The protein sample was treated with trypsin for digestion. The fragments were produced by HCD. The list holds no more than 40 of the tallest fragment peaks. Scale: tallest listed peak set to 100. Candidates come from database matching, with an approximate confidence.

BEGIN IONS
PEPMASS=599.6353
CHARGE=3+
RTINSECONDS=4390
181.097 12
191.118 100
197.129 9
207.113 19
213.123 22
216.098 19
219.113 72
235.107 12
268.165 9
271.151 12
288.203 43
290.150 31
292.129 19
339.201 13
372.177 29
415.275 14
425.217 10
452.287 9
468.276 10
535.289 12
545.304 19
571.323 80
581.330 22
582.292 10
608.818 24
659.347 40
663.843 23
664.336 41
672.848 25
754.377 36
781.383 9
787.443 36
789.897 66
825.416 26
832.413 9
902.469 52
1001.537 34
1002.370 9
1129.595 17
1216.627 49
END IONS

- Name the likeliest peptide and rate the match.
  FAAYQSQVDKNGAELR, very high

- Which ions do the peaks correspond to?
  a2 191.118 | int. AY-CO 207.113 | int. QS 216.098 | b2 219.113 | int. AY 235.107 | y2 288.203 | b3 290.150 | int. YQ 292.129 | y5 545.304 | y11 2+ 608.818 | y6 659.347 | y12-H2O 2+ 663.843 | y12-NH3 2+ 664.336 | y12 2+ 672.848 | y13 2+ 754.377 | y14-NH3 2+ 781.383 | y7 787.443 | y14 2+ 789.897 | y15 2+ 825.416 | y8 902.469 | y9 1001.537 | y10 1129.595 | y11 1216.627

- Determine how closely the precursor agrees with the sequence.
  Calculated m/z: 599.6357; error: -0.7 ppm.

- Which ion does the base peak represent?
  Ion a2 is the peak at m/z 191.118: the first 2 residues (FA), charge 1+, minus CO.